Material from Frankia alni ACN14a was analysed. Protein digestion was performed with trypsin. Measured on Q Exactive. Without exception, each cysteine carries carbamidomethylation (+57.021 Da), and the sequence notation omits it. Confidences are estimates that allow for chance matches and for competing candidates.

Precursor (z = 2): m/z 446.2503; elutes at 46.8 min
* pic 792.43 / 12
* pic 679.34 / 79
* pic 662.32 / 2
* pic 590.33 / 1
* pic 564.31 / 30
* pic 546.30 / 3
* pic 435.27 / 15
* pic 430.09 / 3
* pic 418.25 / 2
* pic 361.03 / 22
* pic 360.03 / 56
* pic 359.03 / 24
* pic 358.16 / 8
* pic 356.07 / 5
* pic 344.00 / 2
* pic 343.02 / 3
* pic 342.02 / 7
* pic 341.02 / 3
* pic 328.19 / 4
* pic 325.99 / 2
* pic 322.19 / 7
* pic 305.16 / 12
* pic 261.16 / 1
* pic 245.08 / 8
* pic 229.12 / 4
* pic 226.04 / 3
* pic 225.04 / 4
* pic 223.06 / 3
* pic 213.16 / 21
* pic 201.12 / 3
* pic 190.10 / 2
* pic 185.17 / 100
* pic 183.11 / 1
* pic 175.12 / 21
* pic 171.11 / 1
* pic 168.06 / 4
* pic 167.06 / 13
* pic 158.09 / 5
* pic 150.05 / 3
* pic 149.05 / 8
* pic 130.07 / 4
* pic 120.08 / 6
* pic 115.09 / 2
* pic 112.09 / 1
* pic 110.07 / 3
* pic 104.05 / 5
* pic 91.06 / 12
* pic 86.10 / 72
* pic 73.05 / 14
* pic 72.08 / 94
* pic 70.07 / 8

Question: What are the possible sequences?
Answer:
1. VLDEIFR (confidence 99%)

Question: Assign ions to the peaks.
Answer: 72.08 is imm. V, 86.10 is imm. L/I, 112.09 is imm. R-NH3, 120.08 is imm. F, 158.09 is y1-NH3, 175.12 is y1, 185.17 is a2, 201.12 is int. LD-CO, 213.16 is b2, 229.12 is int. LD, 245.08 is int. DE, 261.16 is int. IF, 305.16 is y2-NH3, 322.19 is y2, 328.19 is b3, 358.16 is int. LDE, 418.25 is y3-NH3, 435.27 is y3, 546.30 is y4-H2O, 564.31 is y4, 662.32 is y5-NH3, 679.34 is y5, 792.43 is y6